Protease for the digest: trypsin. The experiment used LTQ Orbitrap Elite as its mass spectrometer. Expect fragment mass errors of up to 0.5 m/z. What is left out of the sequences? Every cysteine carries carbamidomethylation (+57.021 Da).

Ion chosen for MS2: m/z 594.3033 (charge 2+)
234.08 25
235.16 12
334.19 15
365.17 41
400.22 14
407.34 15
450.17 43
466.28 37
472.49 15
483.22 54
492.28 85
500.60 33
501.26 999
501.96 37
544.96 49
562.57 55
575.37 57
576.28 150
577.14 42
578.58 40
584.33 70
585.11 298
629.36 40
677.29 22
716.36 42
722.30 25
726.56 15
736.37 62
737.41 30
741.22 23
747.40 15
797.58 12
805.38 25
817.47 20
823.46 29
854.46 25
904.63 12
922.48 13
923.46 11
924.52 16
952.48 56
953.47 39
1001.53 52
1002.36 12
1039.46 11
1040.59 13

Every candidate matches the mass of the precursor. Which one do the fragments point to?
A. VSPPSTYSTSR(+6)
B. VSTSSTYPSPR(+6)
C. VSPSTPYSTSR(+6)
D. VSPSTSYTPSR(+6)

Select D (VSPSTSYTPSR(+6)).

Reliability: 99%
Peaks accounted for: 365.17 [y3]; 466.28 [y4]; 492.28 [y9-H2O 2+]; 501.26 [y9 2+]; 544.96 [y10 2+]; 585.11 [p-H2O 2+]; 629.36 [y5]; 716.36 [y6]; 722.30 [b7]; 805.38 [b8-H2O]; 823.46 [b8]; 1001.53 [y9]; 1002.36 [y9 13C]